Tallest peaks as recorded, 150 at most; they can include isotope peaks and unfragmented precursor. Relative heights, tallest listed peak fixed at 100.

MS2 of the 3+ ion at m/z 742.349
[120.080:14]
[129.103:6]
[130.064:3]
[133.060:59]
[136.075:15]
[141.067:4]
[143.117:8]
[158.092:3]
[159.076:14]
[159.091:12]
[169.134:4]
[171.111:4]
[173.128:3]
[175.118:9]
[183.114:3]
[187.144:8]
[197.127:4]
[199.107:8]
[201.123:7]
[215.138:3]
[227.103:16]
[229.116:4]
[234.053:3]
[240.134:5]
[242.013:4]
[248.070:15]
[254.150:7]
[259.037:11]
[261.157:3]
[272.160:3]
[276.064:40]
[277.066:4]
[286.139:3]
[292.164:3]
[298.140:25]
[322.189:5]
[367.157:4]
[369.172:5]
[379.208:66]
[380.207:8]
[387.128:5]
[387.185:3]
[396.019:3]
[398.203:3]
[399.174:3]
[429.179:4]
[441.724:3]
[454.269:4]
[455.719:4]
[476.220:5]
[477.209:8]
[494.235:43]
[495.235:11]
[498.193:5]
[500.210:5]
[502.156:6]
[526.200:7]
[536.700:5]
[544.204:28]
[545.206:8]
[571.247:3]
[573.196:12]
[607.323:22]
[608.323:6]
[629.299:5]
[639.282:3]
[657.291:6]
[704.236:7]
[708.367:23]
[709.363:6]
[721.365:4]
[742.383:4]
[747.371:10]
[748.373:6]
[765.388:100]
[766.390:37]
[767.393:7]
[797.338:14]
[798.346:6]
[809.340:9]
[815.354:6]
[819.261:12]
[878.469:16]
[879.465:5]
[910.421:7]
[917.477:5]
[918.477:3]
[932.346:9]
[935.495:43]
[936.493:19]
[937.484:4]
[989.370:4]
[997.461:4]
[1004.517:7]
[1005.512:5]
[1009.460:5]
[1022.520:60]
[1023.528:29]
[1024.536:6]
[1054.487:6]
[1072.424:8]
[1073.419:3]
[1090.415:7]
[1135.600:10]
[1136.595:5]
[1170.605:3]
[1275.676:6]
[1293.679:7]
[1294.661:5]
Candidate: DC[Carbamidomethyl]PEAMDLGTLSGIGTLDGFR (very strong, 99%)
PTMs: carbamidomethylation on C2
Molecular formula: C93H149N25O34S2
Calculated mass: 2224.0140 Da
Protein's organism: Homo sapiens
Peptide ends: one end was not made by the enzyme
Explained peaks: 120.080: imm(F); 141.067: int GT-H2O; 143.117: int LG-CO; 158.092: y1-NH3; 159.076: int GT; 171.111: int LG; 173.128: int LS-CO; 175.118: y1; 183.114: int LS-H2O; 187.144: int TL-CO; 197.127: int TL-H2O; 199.107: int PE-CO; 201.123: int LS; 215.138: int TL; 227.103: int PE; 229.116: int DL; 248.070: a2; 254.150: int LGT-H2O; 272.160: int LGT; 276.064: b2; 277.066: b2 M+1; 286.139: int DLG; 298.140: int PEA; 322.189: y2; 379.208: y3; 387.185: int DLGT; 429.179: int PEAM; 476.220: y4-H2O; 477.209: y4-NH3; 494.235: y4; 495.235: y4 M+1; 502.156: b4; 544.204: int PEAMD; 545.206: int PEAMD M+1; 573.196: b5; 607.323: y5; 608.323: y5 M+1; 657.291: int PEAMDL; 704.236: b6; 708.367: y6; 747.371: y7-H2O; 748.373: y7-H2O M+1; 765.388: y7; 766.390: y7 M+1; 767.393: y7 M+2; 819.261: b7; 878.469: y8; 879.465: y8 M+1; 917.477: y9-H2O; 918.477: y9-H2O M+1; 932.346: b8; 935.495: y9; 936.493: y9 M+1; 989.370: b9; 1004.517: y10-H2O; 1022.520: y10; 1023.528: y10 M+1; 1024.536: y10 M+2; 1090.415: b10; 1135.600: y11; 1136.595: y11 M+1; 1275.676: y13-H2O; 1293.679: y13

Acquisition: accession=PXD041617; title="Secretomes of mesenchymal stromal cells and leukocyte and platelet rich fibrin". The sample is from Homo sapiens. Conditions of this sample: material: L-PRF conditioned medium; extract: conditioned medium, 3 kDa ultrafiltration. Proteins were digested with trypsin. Instrument: LTQ Orbitrap Elite, HCD.